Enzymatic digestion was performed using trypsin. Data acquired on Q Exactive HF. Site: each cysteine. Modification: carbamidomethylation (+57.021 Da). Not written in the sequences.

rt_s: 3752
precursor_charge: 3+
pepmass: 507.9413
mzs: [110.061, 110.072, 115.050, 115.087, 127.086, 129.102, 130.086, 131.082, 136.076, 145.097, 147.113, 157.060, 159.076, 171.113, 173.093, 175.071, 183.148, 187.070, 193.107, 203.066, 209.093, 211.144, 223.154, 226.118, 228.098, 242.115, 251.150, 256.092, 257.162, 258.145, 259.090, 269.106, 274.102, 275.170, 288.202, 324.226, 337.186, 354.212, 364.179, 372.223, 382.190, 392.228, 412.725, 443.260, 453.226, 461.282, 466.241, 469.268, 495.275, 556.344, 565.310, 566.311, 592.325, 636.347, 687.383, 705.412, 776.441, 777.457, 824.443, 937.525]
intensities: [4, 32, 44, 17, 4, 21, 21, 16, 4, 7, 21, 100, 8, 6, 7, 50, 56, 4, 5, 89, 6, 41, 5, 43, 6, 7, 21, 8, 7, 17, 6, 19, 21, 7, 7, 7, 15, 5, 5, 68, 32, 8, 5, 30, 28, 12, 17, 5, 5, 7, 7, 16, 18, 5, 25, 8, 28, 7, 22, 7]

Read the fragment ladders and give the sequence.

The precursor sits at m/z 507.9413 with charge 3+, so the neutral mass is 1520.802 Da.

y series, read from the C-terminus, starting from water plus a proton (19.018):
y1 147.113: +128.095 = K
y2 275.170: +128.057 = Q
y3 372.223: +97.053 = P
y4 443.260: +71.037 = A
y5 556.344: +113.084 = L/I
y6 687.383: +131.039 = M
y7 824.443: +137.060 = H
y8 937.525: +113.082 = L/I
Difference between MH+ and the last y ion: 584.28 = an unread stretch

With a proton (1.007) as the starting point, the b ladder from the N-terminus reads:
b2 203.066: +202.059 = a gap, perhaps A + M, or D + S
b3 274.102: +71.036 = A

From b 274.102, y 937.525 and the neutral mass: 311.19 = an unread stretch

That gives [202.059 Da]A[311.19 Da]LHMLAPQK; these steps do not settle the rest. I and L are not distinguished.

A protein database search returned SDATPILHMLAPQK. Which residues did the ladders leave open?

- SD: calculated 202.059, observed 202.059
- TPI: calculated 311.185, observed 311.19
Whole peptide: calculated 1520.802 Da, measured 1520.802.

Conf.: confident
Annotated peaks: 110.072 is immonium H, 129.102 is y1-H2O, 130.086 is y1-NH3, 147.113 is y1, 175.071 is a2, 203.066 is b2, 256.092 is b3-H2O, 257.162 is y2-H2O, 258.145 is y2-NH3, 274.102 is b3, 275.170 is y2, 324.226 is int PIL, 354.212 is y3-H2O, 372.223 is y3, 382.190 is int LHM, 412.725 is y7 2+, 443.260 is y4, 453.226 is int HMLA, 469.268 is y8 2+, 495.275 is int ILHM, 556.344 is y5, 592.325 is int PILHM, 687.383 is y6, 705.412 is int PILHML, 824.443 is y7, 937.525 is y8